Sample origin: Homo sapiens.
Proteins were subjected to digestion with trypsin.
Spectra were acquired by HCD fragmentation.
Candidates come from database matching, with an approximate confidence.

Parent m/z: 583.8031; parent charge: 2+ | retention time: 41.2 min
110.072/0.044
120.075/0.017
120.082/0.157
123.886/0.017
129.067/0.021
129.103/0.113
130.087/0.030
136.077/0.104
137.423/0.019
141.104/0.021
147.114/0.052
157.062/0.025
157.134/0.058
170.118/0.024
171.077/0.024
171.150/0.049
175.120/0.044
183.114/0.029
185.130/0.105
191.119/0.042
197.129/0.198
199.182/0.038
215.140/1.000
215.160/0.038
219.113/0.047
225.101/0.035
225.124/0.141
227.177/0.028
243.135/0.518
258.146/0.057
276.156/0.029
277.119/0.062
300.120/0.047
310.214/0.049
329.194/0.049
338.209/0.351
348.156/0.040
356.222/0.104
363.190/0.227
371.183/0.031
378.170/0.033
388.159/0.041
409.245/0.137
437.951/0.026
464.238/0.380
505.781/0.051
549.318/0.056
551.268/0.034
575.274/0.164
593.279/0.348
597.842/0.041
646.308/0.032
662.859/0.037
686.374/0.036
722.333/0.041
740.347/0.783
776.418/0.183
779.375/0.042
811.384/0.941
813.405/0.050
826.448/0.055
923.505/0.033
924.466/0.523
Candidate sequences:
* ELLAFQ[+0.9840]TSEK (near certain, 99%)
PTMs: deamidation on Q6 | Elemental formula: C52H83N11O19 | Calculated monoisotopic mass: 1165.5867 Da | Explained intensity: 80% | Cleavages seen: 8 of 9
Fragment annotation: y1 at 147.114; y2 at 276.156; y3 at 363.190; y4 at 464.238; y5 at 593.279; y6 at 740.347; y7 at 811.384; y8 at 924.466; b2 at 243.135; b3 at 356.222; y1-18 at 129.103; y1-17 at 130.087; y2-18 at 258.146; y5-18 at 575.274; y6-18 at 722.333; b2-18 at 225.124; b3-18 at 338.209; b4-18 at 409.245; a2 at 215.140; internal LA-28 at 157.134; internal LA at 185.130; internal AF-28 at 191.119; internal LL-28 at 199.182; internal AF at 219.113; internal LL at 227.177; internal FQ[+0.9840] at 277.119; internal AFQ[+0.9840] at 348.156; internal FQ[+0.9840]T at 378.170; immonium F at 120.082